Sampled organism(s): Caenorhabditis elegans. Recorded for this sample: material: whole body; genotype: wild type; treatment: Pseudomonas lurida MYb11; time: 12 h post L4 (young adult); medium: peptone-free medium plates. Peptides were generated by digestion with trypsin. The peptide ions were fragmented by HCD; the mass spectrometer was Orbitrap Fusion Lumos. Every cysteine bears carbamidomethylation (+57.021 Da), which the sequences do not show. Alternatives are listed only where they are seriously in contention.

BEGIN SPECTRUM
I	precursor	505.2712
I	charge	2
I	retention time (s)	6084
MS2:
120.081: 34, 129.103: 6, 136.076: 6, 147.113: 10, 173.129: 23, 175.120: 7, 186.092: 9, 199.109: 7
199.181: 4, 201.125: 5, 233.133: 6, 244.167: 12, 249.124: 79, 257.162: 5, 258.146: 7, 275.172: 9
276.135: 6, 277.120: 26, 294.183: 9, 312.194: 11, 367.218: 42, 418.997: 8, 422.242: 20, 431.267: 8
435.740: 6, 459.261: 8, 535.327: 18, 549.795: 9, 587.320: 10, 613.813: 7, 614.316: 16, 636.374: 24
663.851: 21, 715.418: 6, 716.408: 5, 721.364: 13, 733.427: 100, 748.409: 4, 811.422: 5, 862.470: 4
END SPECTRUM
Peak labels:
147.113,y1
275.172,y2
422.242,y3
535.327,y4
636.374,y5
733.427,y6
367.218,y6^2+
862.470,y7
277.120,b2
129.103,y1-18
257.162,y2-18
258.146,y2-17
715.418,y6-18
716.408,y6-17
249.124,a2
199.109,int. PT
276.135,int. FQ
294.183,int. PTL-18
312.194,int. PTL
459.261,int. PTLF
587.320,int. PTLFQ
120.081,F immonium
Candidates: {"FEPTLFQK": "firm"}
Modifications: none
Molecular formula: C49H72N10O13
Precursor error: -0.2 ppm
Matched intensity: 72%
Order not fixed by the main ion series: none